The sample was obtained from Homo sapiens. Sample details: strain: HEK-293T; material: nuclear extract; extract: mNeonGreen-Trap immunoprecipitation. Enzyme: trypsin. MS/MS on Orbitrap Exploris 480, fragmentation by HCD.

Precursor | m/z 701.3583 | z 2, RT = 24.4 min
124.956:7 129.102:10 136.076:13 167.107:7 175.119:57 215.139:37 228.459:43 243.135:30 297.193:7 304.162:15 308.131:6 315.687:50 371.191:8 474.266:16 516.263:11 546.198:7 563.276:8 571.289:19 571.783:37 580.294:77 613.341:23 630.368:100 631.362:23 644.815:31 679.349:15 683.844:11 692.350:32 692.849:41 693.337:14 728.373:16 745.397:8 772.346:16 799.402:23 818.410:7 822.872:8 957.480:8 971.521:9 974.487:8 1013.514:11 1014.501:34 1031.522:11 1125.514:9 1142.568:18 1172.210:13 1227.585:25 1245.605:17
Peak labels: 630.368 (y5), 580.294 (y11^2), 175.119 (y1), 692.849 (precursor-17^2), 571.783 (y11-17^2), 215.139 (a2), 1014.501 (y10-17), 692.350 (precursor-18^2), 644.815 (y12^2), 243.135 (b2), 1227.585 (b12), 799.402 (y7-17), 613.341 (y5-17), 571.289 (y11-18^2), 728.373 (y6-17), 772.346 (b8), 304.162 (y2), 1013.514 (y10-18), 516.263 (y10^2), 1031.522 (y10), 957.480 (y9-17), 745.397 (y6), 371.191 (b3)
Peptide call: LEQGGTADGLRER
Est. probability: 0.99
Modifications: none; Matched intensity: 67%; Cleavages seen: 7 of 12; Protein match: U4/U6.U5 tri-snRNP-associated protein 1 (SART1, O43290); Protein positions: 351-363; Species: Homo sapiens; Observed mass: 1400.702 Da; Residues the ladder does not order: G4-A7, G9-R11